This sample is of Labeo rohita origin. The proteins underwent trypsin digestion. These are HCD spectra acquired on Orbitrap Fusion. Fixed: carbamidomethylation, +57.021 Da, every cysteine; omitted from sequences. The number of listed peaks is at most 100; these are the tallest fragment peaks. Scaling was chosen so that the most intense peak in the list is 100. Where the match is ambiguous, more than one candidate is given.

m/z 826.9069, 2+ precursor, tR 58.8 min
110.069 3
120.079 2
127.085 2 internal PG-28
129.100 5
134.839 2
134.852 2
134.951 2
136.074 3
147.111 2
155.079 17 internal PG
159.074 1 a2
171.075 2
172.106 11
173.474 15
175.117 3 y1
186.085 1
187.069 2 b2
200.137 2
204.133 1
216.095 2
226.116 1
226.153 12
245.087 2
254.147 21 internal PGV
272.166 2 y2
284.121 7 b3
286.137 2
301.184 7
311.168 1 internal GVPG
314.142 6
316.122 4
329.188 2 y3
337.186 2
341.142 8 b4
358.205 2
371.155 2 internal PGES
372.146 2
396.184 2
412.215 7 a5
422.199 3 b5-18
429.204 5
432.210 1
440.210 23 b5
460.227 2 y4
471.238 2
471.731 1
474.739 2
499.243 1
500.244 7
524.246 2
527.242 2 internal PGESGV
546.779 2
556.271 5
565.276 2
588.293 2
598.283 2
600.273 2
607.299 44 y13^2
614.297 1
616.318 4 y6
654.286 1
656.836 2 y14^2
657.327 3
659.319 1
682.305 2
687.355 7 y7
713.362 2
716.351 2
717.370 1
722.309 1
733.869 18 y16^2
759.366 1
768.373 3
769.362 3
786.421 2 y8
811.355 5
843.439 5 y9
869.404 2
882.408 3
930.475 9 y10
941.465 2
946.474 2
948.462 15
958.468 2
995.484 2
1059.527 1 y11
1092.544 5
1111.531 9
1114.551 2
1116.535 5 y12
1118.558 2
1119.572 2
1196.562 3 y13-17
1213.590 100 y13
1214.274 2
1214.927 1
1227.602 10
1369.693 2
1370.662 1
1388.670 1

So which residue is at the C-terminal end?
Residue: arginine (R).

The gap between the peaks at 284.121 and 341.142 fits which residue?
The step is 57.021; glycine (G) has residue mass 57.021 and matches it.

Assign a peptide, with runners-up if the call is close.
- GEPGVPGESGVAGVMGPR - confident, 99%

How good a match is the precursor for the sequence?
Using the theoretical m/z of 826.9067, one obtains an error of +0.3 ppm.

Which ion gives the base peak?
Identity of m/z 1213.590: y13 - the last 13 residues (PGESGVAGVMGPR), charge 1+.

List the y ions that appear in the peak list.
y1, y2, y3, y4, y6, y7, y8, y9, y10, y11, y12, y13, y14 and y16.